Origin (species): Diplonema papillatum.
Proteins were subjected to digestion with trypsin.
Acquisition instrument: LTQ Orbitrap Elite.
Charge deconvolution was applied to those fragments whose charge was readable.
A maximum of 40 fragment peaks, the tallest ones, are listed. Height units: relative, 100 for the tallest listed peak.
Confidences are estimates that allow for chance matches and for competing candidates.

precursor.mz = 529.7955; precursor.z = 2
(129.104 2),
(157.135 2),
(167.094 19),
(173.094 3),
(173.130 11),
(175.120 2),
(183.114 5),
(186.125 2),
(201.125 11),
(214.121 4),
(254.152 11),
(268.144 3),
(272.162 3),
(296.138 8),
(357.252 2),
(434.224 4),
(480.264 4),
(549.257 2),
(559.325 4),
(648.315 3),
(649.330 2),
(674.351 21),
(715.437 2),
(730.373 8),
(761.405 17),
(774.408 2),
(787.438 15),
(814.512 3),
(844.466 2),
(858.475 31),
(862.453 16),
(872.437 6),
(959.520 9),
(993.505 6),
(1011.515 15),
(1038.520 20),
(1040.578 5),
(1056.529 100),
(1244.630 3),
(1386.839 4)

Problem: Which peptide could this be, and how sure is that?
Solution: VTAIDGNQLK
P(correct): 99%

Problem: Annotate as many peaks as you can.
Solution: 129.104 y(1)-18, 173.130 a(2), 183.114 b(2)-18, 201.125 b(2), 254.152 b(3)-18, 272.162 b(3), 480.264 y(9)^2, 559.325 y(5), 674.351 y(6), 787.438 y(7), 858.475 y(8), 959.520 y(9)

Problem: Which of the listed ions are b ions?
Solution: b2 and b3.

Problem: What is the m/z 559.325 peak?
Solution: Ion: y(5). m/z: 559.325. Corresponds to the last 5 residues (GNQLK), charge 1+.

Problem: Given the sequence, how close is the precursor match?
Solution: A theoretical m/z of 529.7957 puts the error at -0.3 ppm.

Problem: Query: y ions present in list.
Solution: y5, y6, y7, y8 and y9.